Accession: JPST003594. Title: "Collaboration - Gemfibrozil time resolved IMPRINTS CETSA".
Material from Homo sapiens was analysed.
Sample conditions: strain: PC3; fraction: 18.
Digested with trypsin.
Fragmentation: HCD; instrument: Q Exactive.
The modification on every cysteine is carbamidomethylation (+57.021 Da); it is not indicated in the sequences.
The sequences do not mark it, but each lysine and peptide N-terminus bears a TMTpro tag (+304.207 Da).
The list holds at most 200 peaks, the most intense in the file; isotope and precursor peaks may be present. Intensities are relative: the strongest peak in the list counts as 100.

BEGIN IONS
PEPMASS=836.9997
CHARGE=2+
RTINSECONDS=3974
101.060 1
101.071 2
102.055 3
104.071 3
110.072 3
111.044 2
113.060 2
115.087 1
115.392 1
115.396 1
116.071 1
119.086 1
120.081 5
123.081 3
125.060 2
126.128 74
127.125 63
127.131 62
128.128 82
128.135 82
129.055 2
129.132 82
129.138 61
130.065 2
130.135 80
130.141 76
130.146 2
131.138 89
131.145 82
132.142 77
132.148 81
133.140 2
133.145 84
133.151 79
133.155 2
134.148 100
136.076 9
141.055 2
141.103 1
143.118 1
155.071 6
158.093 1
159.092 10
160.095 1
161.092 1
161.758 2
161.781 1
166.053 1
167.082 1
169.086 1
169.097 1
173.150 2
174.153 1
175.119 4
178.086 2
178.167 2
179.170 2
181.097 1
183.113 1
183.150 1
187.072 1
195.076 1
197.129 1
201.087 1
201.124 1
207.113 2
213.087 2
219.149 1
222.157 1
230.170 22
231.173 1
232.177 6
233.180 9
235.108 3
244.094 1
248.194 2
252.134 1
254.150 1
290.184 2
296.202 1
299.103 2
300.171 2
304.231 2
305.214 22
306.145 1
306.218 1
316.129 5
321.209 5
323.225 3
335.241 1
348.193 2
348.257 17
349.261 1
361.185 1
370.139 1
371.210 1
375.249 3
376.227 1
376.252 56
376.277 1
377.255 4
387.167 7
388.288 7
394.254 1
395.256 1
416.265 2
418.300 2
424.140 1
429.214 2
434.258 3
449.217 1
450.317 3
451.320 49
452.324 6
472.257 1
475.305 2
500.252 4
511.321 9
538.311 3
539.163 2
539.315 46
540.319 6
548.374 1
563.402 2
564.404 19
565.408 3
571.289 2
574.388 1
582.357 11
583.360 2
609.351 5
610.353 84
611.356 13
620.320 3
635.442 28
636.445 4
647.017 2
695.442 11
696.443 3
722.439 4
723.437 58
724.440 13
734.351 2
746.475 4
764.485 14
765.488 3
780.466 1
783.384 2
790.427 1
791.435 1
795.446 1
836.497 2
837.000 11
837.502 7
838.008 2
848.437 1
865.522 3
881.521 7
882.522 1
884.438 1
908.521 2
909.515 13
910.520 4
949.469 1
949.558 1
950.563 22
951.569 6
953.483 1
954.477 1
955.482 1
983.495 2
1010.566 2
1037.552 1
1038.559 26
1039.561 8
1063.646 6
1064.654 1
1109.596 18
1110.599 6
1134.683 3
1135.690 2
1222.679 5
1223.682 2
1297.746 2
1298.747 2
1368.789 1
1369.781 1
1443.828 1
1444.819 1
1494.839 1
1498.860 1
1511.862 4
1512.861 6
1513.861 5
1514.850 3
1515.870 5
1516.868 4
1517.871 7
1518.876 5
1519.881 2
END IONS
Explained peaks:
* 451.320 = y1
* 564.404 = y2
* 635.442 = y3
* 764.485 = y4
* 950.563 = y5
* 1063.646 = y6
* 1134.683 = y7
* 1297.746 = y8
* 376.252 = b1
* 539.315 = b2
* 610.353 = b3
* 723.437 = b4
* 909.515 = b5
* 1038.559 = b6
* 1109.596 = b7
* 1222.679 = b8
* 746.475 = y4-H2O
* 348.257 = a1
* 511.321 = a2
* 582.357 = a3
* 695.442 = a4
* 881.521 = a5
* 1010.566 = a6
* 837.000 = prec^2
* 201.087 = EA internal
* 207.113 = YA-CO internal
* 235.108 = YA internal
* 300.171 = IW internal
* 316.129 = WE internal
* 348.193 = YAI internal
* 371.210 = AIW internal
* 387.167 = WEA internal
* 429.214 = IWE internal
* 500.252 = AIWE internal
* 102.055 = E immonium
* 136.076 = Y immonium
* 159.092 = W immonium
* 305.214 = tag ion
* 126.128 = reporter
* 127.125 = reporter
* 127.131 = reporter
* 128.128 = reporter
* 128.135 = reporter
* 129.132 = reporter
* 129.138 = reporter
* 130.135 = reporter
* 130.141 = reporter
* 130.146 = reporter
* 131.138 = reporter
* 131.145 = reporter
* 132.142 = reporter
* 132.148 = reporter
* 133.140 = reporter
* 133.145 = reporter
* 133.151 = reporter
* 133.155 = reporter
* 134.148 = reporter
* 160.095 = W immonium iso1
* 306.218 = tag ion iso1
* 349.261 = a1 iso1
* 377.255 = b1 iso1
* 452.324 = y1 iso1
* 540.319 = b2 iso1
* 565.408 = y2 iso1
* 583.360 = a3 iso1
* 611.356 = b3 iso1
* 636.445 = y3 iso1
* 696.443 = a4 iso1
* 724.440 = b4 iso1
* 765.488 = y4 iso1
* 837.502 = prec^2 iso1
* 838.008 = prec^2 iso2
* 882.522 = a5 iso1
* 910.520 = b5 iso1
* 951.569 = y5 iso1
* 1039.561 = b6 iso1
* 1064.654 = y6 iso1
* 1110.599 = b7 iso1
* 1135.690 = y7 iso1
* 1223.682 = b8 iso1
* 1298.747 = y8 iso1
Proposed sequence: AYAIWEAIK 99%
Chemical formula: C68[13C]14H127N13[15N]4O19; Precursor mass error: +0.2 ppm; Explained intensity: 88%; Bond coverage: 8 of 8; From protein: Bifunctional glutamate/proline--tRNA ligase (EPRS1, P07814); Residues: 1053-1061; Protein's organism: Homo sapiens; Peptide ends: one end was not made by the enzyme; Residues whose order the peaks leave open: none